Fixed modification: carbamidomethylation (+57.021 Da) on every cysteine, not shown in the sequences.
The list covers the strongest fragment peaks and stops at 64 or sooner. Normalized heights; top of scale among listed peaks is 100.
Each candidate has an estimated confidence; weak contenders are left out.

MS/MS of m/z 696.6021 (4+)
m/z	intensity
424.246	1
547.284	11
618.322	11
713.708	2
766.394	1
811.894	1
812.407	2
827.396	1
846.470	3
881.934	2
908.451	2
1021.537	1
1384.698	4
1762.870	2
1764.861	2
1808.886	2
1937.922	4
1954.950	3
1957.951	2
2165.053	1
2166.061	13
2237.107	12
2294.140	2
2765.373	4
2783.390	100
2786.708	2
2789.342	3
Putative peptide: no peptide assigned
Observed mass: 2782.379 Da

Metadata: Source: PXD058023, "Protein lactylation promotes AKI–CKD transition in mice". organism=Mus musculus. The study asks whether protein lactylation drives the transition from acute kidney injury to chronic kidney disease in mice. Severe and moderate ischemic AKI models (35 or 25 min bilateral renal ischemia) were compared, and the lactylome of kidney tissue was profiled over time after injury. The sample: material: kidney. Protease for the digest: trypsin. Note that the instrument was timsTOF Pro. Charge deconvolution was applied to those fragments whose charge was readable.